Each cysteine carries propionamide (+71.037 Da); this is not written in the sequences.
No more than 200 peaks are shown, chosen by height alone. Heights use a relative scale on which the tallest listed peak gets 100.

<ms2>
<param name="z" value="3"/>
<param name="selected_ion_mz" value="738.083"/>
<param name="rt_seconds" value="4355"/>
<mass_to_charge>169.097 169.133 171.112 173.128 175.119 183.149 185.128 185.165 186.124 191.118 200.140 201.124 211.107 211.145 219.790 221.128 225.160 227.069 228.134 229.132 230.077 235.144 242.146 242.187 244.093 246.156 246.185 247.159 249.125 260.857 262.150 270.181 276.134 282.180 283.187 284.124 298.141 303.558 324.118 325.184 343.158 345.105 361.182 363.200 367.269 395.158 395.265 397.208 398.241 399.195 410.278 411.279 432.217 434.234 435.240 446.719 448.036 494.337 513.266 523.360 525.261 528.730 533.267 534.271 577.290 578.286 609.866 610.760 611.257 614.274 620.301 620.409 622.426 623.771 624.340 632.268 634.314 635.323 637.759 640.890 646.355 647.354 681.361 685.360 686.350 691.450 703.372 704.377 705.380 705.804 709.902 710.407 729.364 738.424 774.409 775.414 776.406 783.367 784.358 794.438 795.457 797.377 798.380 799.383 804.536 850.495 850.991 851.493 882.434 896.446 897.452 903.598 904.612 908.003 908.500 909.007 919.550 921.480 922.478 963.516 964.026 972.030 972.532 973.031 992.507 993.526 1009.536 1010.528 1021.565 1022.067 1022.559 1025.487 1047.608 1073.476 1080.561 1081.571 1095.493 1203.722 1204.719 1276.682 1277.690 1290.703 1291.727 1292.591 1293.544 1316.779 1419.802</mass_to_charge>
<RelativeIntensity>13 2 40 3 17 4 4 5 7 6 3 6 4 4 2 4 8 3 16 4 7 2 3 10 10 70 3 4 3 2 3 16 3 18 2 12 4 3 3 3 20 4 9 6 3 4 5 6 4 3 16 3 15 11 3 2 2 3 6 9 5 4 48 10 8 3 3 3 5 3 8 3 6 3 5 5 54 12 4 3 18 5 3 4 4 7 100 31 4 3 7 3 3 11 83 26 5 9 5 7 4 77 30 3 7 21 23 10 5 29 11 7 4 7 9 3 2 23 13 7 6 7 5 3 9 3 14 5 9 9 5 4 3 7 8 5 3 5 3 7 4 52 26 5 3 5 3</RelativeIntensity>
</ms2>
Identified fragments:
175.119,y(1) +R
262.150,y(2) +S
363.200,y(3) +T
434.234,y(4) +A
577.290,y(5) +E(me)
634.314,y(6) +G
797.377,y(7) +Y
399.195,y(7)++
896.446,y(8) +V
1009.536,y(9) +L
1080.561,y(10) +A
1290.703,y(12) +PL
709.902,y(13)++ +K
850.495,y(16)++ +PAL
908.003,y(17)++ +D
972.030,y(18)++ +Q
1021.565,y(19)++ +V
171.112,b(2) +AV
270.181,b(3) +V
398.241,b(4) +Q
513.266,b(5) +D
681.361,b(7) +PA
794.438,b(8) +L
992.507,y(9)-NH3
963.516,y(18)-NH3++
242.187,a(3)
282.180,int. PAL
284.124,int. DPA
343.158,int. VQD
395.265,int. PLAL
397.208,int. DPAL
410.278,int. PALK
620.409,int. PALKPL
283.187,int. PAL iso1
411.279,int. PALK iso1
435.240,y(4) iso1
635.323,y(6) iso1
710.407,y(13)++ iso1
798.380,y(7) iso1
799.383,y(7) iso2
850.991,y(16)++ iso1
851.493,y(16)++ iso2
897.452,y(8) iso1
908.500,y(17)++ iso1
909.007,y(17)++ iso2
964.026,y(18)-NH3++ iso1
972.532,y(18)++ iso1
973.031,y(18)++ iso2
1022.067,y(19)++ iso1
1022.559,y(19)++ iso2
1081.571,y(10) iso1
Best candidate: AVVQDPALKPLALVYGE(me)ATSR - 90%
Modified residues: methylation on E17; Elemental formula: C100H166N26O30; Intensity explained: 44%; Species: Bos taurus; Precursor neutral mass: 2211.227 Da; Stretches of unproven order: A1-V2, P6-A7, P10-L11

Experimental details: organism=Bos taurus. Sample conditions: strain: German Holstein; material: kidney cortex and medulla; medium: total mixed ration, 15% crude protein. Peptides were generated by digestion with trypsin. Acquisition was done on Q Exactive HF.